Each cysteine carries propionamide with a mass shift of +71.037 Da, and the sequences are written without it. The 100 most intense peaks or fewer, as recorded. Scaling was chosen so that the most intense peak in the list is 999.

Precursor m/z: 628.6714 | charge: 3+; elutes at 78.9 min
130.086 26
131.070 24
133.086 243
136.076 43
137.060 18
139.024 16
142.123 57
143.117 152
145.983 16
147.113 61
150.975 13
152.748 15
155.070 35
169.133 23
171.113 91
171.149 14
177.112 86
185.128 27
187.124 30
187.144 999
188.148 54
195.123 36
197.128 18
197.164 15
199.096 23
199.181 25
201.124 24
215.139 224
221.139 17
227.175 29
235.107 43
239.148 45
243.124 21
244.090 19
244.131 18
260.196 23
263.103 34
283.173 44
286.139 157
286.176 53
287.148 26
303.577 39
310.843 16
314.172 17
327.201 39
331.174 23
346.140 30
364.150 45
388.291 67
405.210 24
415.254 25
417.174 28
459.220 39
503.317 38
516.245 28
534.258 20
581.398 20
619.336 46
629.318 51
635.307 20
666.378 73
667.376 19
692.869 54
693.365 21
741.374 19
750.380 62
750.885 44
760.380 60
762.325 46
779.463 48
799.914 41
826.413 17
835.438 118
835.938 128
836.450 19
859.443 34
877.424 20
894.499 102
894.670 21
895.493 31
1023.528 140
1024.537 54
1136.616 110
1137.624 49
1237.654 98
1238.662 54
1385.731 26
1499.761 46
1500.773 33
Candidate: TIAVDFTLEDIYDKIK (99%)
Modifications: none
Elemental formula: C87H138N18O28
Calculated mass: 1882.9928 Da
Intensity explained: 69%
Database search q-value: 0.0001
Protein: Very-long-chain 3-oxoacyl-CoA reductase (HSD17B12, F6RBM0)
What each peak is: 130.09 [y1-NH3], 136.08 [Y immonium], 143.12 [internal-AV-CO], 147.11 [y1], 171.11 [internal-AV], 185.13 [internal-IA], 187.14 [a2], 188.15 [a2+i], 197.13 [b2-H2O], 215.14 [b2], 235.11 [internal-DF-CO], 244.13 [internal-DK], 260.20 [y2], 263.10 [internal-DF], 286.14 [internal-AVD], 286.18 [b3], 346.14 [internal-DFT-H2O], 364.15 [internal-DFT], 388.29 [y3], 503.32 [y4], 619.34 [y10²⁺], 666.38 [y5], 667.38 [y5+i], 692.87 [y11²⁺], 693.37 [y11²⁺+i], 741.37 [y12-H2O²⁺], 750.38 [y12²⁺], 750.89 [y12²⁺+i], 779.46 [y6], 799.91 [y13²⁺], 835.44 [y14²⁺], 835.94 [y14²⁺+i], 894.50 [y7], 1023.53 [y8], 1024.54 [y8+i], 1136.62 [y9], 1137.62 [y9+i], 1237.65 [y10], 1238.66 [y10+i], 1499.76 [y12], 1500.77 [y12+i]

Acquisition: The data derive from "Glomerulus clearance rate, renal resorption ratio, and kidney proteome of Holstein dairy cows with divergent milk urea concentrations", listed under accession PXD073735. Species: Bos taurus. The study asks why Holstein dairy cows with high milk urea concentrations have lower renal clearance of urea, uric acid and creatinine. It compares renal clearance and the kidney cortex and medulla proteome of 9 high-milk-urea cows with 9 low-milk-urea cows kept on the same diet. Experimental condition: strain: German Holstein; material: kidney cortex and medulla; medium: total mixed ration, 15% crude protein. The sample was digested using trypsin. Tandem mass spectra were obtained on Q Exactive HF.